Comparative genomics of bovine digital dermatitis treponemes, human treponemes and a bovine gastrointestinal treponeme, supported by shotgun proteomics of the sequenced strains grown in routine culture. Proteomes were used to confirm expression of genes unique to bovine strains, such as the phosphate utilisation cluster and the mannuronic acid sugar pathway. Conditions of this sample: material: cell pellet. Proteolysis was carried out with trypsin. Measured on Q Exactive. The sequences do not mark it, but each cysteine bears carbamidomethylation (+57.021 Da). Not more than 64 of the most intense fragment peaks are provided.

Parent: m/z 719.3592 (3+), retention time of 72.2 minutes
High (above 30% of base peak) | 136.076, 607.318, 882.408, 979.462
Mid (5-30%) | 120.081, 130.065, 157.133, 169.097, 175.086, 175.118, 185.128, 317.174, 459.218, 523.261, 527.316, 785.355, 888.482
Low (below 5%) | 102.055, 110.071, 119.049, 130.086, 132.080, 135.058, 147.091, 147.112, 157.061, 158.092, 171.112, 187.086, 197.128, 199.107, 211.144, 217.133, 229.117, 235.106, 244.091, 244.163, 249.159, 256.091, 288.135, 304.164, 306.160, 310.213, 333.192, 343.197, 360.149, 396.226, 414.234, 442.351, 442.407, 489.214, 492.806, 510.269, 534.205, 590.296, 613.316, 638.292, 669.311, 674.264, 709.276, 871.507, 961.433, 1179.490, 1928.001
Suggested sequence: ALTQLIDGTYTPPFDNSFR - confident, 99%
Modified residues: none | Calculated monoisotopic mass: 2155.0586 Da | Error: -1.3 ppm | Cleavages seen: 9 of 18 | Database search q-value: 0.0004 | Source protein: Alpha-1,4 glucan phosphorylase (HMPREF9195_00355, A0AA87NN68) | Order not shown by the fragments: A1-L2, T3-Q4, I6-T11, N16-F18
Assigned peaks: immonium F = 120.08 | immonium Y = 136.08 | a2+ = 157.13 | y1-NH3+ = 158.09 | int TP-CO = 171.11 | y1+ = 175.12 | b2+ = 185.13 | int TP = 199.11 | int ID = 229.12 | int SF = 235.11 | int LTQ = 343.20 | b4-H2O+ = 396.23 | b4+ = 414.23 | y4+ = 523.26 | b5+ = 527.32 | y5+ = 638.29 | y6+ = 785.36 | y7+ = 882.41 | y8+ = 979.46